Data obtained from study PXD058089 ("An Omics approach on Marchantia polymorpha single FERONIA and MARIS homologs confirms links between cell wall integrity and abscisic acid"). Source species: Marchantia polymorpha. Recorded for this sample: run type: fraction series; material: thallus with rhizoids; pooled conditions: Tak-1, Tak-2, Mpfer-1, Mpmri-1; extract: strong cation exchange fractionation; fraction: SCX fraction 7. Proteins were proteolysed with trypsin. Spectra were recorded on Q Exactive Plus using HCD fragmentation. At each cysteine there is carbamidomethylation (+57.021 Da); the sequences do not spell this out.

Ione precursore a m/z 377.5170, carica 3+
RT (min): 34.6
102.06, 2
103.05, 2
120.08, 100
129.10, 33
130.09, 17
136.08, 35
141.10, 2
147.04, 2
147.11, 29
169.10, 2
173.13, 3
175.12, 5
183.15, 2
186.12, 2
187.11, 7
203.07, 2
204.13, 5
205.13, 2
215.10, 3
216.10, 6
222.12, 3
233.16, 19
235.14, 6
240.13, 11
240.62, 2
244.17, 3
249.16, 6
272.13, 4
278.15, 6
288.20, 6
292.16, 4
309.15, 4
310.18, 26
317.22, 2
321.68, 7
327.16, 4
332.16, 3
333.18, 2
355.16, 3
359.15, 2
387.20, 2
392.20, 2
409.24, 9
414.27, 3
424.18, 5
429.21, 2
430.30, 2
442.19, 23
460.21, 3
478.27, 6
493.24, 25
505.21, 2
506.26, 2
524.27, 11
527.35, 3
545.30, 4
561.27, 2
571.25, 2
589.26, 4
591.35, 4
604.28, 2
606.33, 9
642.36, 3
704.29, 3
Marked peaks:
120.08  immonium F
136.08  immonium Y
129.10  y(1)-H2O
147.11  y(1)
310.18  y(2)
442.19  b(4)-H2O
130.09  y(1)-NH3
524.27  y(4)
240.13  b(2)-H2O
409.24  y(3)
187.11  internal-DV-CO
292.16  y(2)-H2O
327.16  b(3)-H2O
589.26  b(5)-H2O
215.10  internal-DV
704.29  b(6)-H2O
460.21  b(4)
506.26  y(4)-H2O
102.06  a(1)
203.07  internal-SD
205.13  y(3)++
Best match: EKSDFDVYK
Estimated confidence: 99%
Mass error: +0.0 ppm
Explained intensity: 64%
Bonds covered: 5 of 8
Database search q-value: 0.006
Precursor neutral mass: 1129.529 Da
Order not fixed by the main ion series: E1-D4